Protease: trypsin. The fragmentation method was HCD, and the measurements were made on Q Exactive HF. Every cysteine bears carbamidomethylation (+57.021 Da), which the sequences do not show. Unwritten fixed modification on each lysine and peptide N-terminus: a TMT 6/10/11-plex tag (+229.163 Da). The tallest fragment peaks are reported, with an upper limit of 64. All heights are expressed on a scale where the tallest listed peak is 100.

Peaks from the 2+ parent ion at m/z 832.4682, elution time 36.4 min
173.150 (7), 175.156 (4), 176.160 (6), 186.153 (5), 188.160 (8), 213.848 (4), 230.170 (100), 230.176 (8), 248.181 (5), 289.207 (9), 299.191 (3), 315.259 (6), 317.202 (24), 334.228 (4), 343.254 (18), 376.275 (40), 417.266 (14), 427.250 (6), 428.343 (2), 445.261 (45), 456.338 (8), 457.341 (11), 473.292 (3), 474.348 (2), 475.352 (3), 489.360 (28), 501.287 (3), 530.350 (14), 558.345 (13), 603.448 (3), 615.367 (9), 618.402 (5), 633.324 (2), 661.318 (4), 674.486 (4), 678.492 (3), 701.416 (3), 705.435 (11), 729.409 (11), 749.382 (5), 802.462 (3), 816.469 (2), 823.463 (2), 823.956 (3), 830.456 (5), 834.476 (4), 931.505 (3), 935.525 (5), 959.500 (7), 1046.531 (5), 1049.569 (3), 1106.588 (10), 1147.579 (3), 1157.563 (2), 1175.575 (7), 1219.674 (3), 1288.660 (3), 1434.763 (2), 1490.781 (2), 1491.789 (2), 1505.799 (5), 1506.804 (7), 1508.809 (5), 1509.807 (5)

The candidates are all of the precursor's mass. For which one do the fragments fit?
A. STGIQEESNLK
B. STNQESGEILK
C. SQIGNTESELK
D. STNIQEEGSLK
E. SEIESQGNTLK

C, SQIGNTESELK. b and y ion matches: 5 for A, 5 for B, 19 for C, 5 for D and 6 for E.

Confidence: 99%
Marked peaks:
intact tag	230.17
a1	289.21
b1	317.20
y1	376.28
a2	417.27
b2-H2O	427.25
b2	445.26
y2	489.36
a3	530.35
b3	558.35
b4	615.37
y3	618.40
a5	701.42
y4	705.44
b5	729.41
a6	802.46
y5-H2O	816.47
prec-H2O^2	823.46
prec-NH3^2	823.96
b6	830.46
y5	834.48
a7	931.51
y6	935.53
b7	959.50
b8	1046.53
y7	1049.57
y8	1106.59
a9	1147.58
b9-H2O	1157.56
b9	1175.58
y9	1219.67
b10	1288.66